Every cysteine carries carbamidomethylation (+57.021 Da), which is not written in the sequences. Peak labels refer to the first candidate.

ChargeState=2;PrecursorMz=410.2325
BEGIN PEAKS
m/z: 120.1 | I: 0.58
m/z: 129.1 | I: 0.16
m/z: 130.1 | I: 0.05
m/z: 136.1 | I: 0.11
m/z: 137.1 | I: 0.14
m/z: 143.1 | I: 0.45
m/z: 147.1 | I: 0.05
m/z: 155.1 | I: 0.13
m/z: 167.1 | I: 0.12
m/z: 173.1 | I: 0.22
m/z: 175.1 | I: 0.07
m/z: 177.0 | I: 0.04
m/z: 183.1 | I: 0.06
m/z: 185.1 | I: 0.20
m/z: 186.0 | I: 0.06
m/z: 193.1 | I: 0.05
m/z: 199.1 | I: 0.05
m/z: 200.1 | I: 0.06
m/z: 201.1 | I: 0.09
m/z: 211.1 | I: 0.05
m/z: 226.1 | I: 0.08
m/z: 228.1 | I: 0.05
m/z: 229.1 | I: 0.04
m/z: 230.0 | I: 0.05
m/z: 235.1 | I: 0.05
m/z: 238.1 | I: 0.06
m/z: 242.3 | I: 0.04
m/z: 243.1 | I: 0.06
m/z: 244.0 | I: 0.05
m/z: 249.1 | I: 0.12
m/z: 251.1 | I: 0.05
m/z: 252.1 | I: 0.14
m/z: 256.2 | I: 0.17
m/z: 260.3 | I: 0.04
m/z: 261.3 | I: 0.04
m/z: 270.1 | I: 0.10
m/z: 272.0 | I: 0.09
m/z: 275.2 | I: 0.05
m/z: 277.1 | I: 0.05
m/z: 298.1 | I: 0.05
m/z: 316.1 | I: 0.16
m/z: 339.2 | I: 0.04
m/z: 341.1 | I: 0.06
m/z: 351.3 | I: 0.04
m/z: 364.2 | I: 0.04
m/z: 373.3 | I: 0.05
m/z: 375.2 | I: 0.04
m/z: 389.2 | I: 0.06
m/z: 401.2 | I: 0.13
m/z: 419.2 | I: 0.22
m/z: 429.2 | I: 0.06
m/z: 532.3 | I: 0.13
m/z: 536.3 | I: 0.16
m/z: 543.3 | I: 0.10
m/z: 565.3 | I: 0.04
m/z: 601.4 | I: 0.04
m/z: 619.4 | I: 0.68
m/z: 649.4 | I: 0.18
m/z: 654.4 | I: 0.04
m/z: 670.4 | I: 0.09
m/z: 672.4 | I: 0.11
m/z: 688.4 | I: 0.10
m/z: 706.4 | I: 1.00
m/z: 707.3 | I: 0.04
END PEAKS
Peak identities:
185.1 y1
256.2 y2
419.2 y3
532.3 y4
619.4 y5
706.4 y6
201.1 b2
167.1 y1-H2O
238.1 y2-H2O
601.4 y5-H2O
688.4 y6-H2O
183.1 b2-H2O
270.1 b3-H2O
173.1 a2
536.3 a5
136.1 imm. Y
707.3 y6 13C
Leading candidate: ISSIYAR[Label:13C(6)15N(4)] [secure, 99%]
Elemental formula: C30[13C]6H60N6[15N]4O11; Theoretical neutral mass: 818.4526 Da; Error: -2.6 ppm; Intensity explained: 45%; Backbone bonds with an ion: 6 of 6; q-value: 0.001; Organism: Homo sapiens; Neutral mass: 818.450 Da

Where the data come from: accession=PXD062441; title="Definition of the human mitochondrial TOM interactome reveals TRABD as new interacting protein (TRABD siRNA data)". Species sampled: Homo sapiens. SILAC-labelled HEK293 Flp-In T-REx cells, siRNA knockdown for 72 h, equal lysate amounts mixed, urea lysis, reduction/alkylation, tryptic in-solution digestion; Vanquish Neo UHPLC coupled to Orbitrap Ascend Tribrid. The sample: strain: HEK293 Flp-In T-REx; material: whole cell lysate; medium: SILAC DMEM high glucose with 10% dialyzed FBS; time: 72 h after siRNA transfection; silac mix: TRABD siRNA versus non-targeting siRNA. Protein cleavage by trypsin. Fragmentation: HCD; instrument: Orbitrap Ascend. Low-resolution MS/MS; allow 0.5 m/z on fragment masses.